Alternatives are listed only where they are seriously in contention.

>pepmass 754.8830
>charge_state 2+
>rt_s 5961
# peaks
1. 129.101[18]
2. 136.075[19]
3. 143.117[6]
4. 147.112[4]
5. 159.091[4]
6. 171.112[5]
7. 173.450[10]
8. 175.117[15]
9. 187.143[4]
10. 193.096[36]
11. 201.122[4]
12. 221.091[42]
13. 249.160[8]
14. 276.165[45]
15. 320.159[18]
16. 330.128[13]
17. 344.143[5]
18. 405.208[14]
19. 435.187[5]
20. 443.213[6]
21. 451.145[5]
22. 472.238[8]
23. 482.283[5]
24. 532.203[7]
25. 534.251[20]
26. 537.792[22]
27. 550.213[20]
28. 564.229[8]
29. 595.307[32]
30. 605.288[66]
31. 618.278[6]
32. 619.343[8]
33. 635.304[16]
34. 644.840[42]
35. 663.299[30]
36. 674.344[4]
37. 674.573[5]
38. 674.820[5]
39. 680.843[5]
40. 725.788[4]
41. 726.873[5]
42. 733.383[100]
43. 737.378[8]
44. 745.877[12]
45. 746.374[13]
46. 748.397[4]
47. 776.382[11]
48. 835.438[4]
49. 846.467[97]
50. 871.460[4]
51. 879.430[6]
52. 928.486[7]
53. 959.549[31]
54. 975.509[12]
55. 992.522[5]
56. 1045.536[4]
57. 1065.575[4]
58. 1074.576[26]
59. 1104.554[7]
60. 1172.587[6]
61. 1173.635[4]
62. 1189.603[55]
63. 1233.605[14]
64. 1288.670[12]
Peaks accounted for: 136.075 is Y immonium, 175.117 is y1+, 193.096 is a2+, 221.091 is b2+, 276.165 is y2+, 320.159 is b3+, 330.128 is internal VDD, 344.143 is internal DDI, 405.208 is y3+, 435.187 is b4+, 443.213 is internal VDDI, 532.203 is b5-H2O+, 534.251 is y4+, 537.792 is y9++, 550.213 is b5+, 595.307 is y10++, 605.288 is y5+, 635.304 is a6+, 644.840 is y11++, 663.299 is b6+, 733.383 is y6+, 745.877 is precursor-H2O++, 746.374 is precursor-NH3++, 776.382 is b7+, 846.467 is y7+, 959.549 is y8+, 975.509 is b9+, 1074.576 is y9+, 1104.554 is b10+, 1172.587 is y10-NH3+, 1189.603 is y10+, 1233.605 is b11+, 1288.670 is y11+
Peptide candidates: {"GYVDDIIKAEETR": 0.99}
Modifications: none
Chemical formula: C65H105N17O24
Theoretical neutral mass: 1507.7518 Da
Bonds covered: 11 of 12
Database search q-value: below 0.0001

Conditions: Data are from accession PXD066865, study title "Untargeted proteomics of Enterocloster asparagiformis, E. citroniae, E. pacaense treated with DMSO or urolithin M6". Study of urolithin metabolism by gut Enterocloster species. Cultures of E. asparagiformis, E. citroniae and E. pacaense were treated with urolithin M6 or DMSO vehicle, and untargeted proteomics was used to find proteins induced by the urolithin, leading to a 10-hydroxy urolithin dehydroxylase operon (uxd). Conditions of this sample: material: cell lysate; treatment: vehicle (DMSO); time: 4 h. Digestion enzyme: trypsin. Run on Orbitrap Fusion.